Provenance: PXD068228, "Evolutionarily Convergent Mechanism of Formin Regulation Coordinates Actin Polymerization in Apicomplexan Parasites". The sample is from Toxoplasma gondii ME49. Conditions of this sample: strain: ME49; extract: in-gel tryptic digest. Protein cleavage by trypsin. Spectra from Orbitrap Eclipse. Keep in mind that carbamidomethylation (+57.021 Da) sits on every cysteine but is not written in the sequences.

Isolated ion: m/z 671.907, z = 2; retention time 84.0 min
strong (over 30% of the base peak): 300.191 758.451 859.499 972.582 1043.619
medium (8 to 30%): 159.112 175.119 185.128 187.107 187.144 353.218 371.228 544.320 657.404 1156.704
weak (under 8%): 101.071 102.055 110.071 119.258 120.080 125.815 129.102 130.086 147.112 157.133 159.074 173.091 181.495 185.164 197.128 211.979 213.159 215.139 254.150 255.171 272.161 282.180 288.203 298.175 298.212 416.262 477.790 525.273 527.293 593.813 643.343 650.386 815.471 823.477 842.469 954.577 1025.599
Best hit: SVLALTTLQQLR - 99%
Mods: none | Molecular formula: C59H107N17O18 | Calculated mass: 1341.7980 Da | Intensity explained: 88% | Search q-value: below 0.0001 | Protein's organism: Toxoplasma gondii | Stretches of unproven order: S1-V2
What each peak is: immonium Q 101.07, internal LA-28 157.13, a2 159.11, y1 175.12, internal LA 185.13, internal VL-28 185.16, b2 187.11, internal LT-28 187.14, internal LT-18 197.13, internal VL 213.16, internal LT 215.14, b3-18 282.18, y2 288.20, internal LAL 298.21, b3 300.19, b4-18 353.22, b4 371.23, y3 416.26, y8-18(2+) 477.79, y4-17 527.29, y4 544.32, y5 657.40, y6 758.45, y7-17 842.47, y7 859.50, y8-18 954.58, y8 972.58, y9-18 1025.60, y9 1043.62, y10 1156.70